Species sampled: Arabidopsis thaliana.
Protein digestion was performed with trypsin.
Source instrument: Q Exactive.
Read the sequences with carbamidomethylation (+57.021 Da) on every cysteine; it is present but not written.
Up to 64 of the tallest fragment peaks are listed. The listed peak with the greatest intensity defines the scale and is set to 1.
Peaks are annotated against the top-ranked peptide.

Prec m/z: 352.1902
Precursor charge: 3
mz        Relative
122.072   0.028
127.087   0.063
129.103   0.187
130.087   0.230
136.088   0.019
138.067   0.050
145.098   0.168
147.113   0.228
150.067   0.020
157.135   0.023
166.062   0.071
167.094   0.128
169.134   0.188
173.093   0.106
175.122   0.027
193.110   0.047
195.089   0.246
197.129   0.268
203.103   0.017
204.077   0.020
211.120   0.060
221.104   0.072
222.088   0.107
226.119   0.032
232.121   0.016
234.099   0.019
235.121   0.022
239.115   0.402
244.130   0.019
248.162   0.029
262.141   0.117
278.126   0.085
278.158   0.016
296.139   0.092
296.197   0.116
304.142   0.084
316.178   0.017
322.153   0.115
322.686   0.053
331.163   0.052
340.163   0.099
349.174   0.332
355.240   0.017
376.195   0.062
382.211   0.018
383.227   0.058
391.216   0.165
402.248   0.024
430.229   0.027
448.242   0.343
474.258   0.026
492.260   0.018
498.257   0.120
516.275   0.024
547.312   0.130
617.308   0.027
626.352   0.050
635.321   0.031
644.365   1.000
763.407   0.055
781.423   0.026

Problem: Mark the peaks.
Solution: y1 = 147.11 | y2 = 262.14 | y3 = 349.17 | y4 = 448.24 | y5 = 547.31 | y6 = 644.37 | y6^2 = 322.69 | y7 = 781.42 | y7^2 = 391.22 | y9^2 = 492.26 | b2 = 173.09 | y1-H2O = 129.10 | y1-NH3 = 130.09 | y2-H2O = 244.13 | y3-H2O = 331.16 | y4-H2O = 430.23 | y6-H2O = 626.35 | y7-H2O = 763.41 | y7-H2O^2 = 382.21 | a2 = 145.10 | internal-PV-CO = 169.13 | internal-PV = 197.13 | internal-TT = 203.10 | internal-TH-CO = 211.12 | internal-TH-H2O = 221.10 | internal-HP = 235.12 | internal-TH = 239.12 | internal-PVV = 296.20 | internal-TTH-H2O = 322.15 | internal-TTH = 340.16 | internal-PVVSD = 498.26

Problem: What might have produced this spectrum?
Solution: ATTHPVVSDK
Est. probability: 99%

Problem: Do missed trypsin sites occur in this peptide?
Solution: Missed cleavages: none.

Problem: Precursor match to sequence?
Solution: Calculated m/z 352.1891 implies an error of +3.1 ppm.

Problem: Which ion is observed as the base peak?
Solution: Ion y6 is the peak at m/z 644.365: the last 6 residues (PVVSDK), charge 1+.